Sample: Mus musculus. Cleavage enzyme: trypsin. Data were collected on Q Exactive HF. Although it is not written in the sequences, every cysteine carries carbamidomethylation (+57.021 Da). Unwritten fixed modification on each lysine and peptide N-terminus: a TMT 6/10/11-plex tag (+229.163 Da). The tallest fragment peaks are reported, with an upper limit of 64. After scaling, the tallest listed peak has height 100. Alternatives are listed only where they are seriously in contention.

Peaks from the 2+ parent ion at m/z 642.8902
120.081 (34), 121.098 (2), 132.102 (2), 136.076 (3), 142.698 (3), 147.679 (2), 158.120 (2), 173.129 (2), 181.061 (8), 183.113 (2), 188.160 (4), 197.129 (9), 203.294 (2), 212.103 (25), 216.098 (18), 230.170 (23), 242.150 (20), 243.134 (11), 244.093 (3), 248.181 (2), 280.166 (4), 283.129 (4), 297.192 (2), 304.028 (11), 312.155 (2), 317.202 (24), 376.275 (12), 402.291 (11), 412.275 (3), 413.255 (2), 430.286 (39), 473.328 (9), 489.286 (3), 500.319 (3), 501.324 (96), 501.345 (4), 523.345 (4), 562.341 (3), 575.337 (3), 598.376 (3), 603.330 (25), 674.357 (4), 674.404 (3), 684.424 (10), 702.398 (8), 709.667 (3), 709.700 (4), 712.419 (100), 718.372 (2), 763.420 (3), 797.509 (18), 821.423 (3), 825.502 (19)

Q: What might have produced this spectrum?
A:
#1 SLAPNILSQL (99%)

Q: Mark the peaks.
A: y1 = 132.102, b1 = 317.202, b2 = 430.286, b3 = 501.324, b4 = 598.376, b5 = 712.419, b6 = 825.502, y2-H2O = 242.150, y2-NH3 = 243.134, b2-H2O = 412.275, a2 = 402.291, a3 = 473.328, a5 = 684.424, a6 = 797.509, int. PN = 212.103, int. SQ = 216.098, whole tag = 230.170

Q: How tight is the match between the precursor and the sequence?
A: Theoretical m/z = 642.8899, thus error = +0.5 ppm.

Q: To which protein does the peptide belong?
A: Peroxiredoxin-5, mitochondrial (Prdx5, P99029), residues 201 to 210.

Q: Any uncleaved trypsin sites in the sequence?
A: Missed sites: 0.